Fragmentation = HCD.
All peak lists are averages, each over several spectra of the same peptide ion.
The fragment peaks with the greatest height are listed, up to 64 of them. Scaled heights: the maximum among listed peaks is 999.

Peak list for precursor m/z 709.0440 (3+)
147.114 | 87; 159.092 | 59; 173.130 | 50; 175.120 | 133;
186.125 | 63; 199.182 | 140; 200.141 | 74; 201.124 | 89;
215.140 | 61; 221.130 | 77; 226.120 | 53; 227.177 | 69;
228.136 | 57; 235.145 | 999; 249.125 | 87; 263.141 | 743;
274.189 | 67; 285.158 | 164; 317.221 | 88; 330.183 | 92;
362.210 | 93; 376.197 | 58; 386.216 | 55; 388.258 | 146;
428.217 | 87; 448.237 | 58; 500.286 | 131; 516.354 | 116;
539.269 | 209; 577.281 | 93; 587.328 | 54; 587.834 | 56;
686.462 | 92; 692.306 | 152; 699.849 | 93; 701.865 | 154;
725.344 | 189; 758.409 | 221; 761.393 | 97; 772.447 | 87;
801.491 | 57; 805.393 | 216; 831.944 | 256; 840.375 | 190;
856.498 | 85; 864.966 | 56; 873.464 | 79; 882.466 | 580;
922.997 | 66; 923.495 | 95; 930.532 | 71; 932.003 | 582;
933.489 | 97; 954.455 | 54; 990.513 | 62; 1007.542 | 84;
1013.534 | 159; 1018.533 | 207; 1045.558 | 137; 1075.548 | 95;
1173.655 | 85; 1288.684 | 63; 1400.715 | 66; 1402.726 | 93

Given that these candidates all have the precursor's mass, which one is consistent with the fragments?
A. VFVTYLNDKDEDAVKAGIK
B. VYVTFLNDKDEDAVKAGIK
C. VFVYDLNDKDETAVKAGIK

(B)

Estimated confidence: very high, 99%
Matched peaks: 147.11 = y1, 173.13 = internal VT-28, 200.14 = internal KA, 201.12 = internal VT, 221.13 = internal TF-28, 228.14 = internal LN, 235.15 = a2, 249.13 = internal TF, 263.14 = b2, 317.22 = y3, 362.21 = b3, 388.26 = y4, 516.35 = y5, 587.33 = y11(2+), 587.83 = y11(2+) 13C, 686.46 = y7, 701.87 = y13(2+), 758.41 = y14(2+), 801.49 = y8, 805.39 = b14(2+), 831.94 = y15(2+), 873.46 = y16-18(2+), 882.47 = y16(2+), 923.00 = y17-18(2+), 923.50 = y17-17(2+), 930.53 = y9, 932.00 = y17(2+), 1013.53 = y18(2+), 1045.56 = y10, 1173.66 = y11, 1288.68 = y12, 1402.73 = y13